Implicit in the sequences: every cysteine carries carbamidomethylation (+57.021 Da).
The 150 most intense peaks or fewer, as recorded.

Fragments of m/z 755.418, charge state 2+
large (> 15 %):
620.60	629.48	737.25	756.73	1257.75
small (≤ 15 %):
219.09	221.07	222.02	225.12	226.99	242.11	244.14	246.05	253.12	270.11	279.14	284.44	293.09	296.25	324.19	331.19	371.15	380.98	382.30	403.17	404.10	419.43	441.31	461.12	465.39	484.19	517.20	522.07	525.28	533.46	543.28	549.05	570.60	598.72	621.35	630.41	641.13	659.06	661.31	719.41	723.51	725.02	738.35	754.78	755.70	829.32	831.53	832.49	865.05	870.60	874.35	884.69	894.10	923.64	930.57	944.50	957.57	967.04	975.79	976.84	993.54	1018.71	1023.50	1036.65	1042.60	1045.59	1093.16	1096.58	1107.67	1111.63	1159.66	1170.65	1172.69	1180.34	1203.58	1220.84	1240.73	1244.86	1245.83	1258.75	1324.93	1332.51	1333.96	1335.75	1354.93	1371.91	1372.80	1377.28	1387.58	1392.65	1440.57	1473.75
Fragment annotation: 403.17 y3 +LDR | 517.20 y4 +N | 831.53 y7 +NSI | 1045.59 y9 +TI | 1257.75 y11 +PD | 629.48 y11++ | 253.12 b2 +(+26)-LL | 620.60 y11-H2O++ | 661.31 b6-H2O | 225.12 a2 | 404.10 y3 isotope | 832.49 y7 isotope | 1258.75 y11 isotope
Ranking:
1. (+26)-LLPDTINSINLDR - 85%
2. anything else - 15%
Intensity explained: 47%
Backbone bonds with an ion: 5 of 12
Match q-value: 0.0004
Protein: Cytoskeleton-associated protein 5 (CKAP5, Q14008)
Precursor neutral mass: 1508.821 Da
Stretches of unproven order: L1-L2, P3-D4, T5-I6, N7-I9, L11-R13

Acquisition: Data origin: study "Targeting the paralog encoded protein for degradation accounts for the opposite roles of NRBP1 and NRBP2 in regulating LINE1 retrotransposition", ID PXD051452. The origin of the sample is Homo sapiens. Sample conditions: strain: MCF-7; material: cells; extract: immunoprecipitate, in-gel trypsin digest. Digestion protease: trypsin. MS2 resolution: low (0.5 m/z tolerance).